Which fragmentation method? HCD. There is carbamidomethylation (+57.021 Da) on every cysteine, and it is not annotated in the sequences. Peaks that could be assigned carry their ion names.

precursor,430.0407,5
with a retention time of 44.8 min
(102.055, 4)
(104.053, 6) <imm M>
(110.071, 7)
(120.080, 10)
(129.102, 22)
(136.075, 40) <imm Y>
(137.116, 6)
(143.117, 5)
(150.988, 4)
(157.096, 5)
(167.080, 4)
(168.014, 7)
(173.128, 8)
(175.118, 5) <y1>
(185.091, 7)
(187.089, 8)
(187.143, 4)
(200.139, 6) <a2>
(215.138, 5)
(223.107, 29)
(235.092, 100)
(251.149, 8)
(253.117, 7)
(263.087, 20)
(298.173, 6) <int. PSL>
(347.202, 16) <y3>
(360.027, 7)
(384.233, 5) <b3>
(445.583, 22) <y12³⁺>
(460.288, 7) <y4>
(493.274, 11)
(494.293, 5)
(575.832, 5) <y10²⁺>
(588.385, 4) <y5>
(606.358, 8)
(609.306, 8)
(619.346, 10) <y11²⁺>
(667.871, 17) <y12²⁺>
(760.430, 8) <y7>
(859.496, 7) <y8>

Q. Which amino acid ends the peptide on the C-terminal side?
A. Arginine (R)

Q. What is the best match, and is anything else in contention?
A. NIRMPSLPSYKVGDKIATR
Estimated confidence: secure, 99%

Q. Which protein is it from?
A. Transketolase (TKT, P29401), residues 300 to 318.

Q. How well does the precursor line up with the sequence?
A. The calculated m/z is 430.0418, so the error is -2.7 ppm.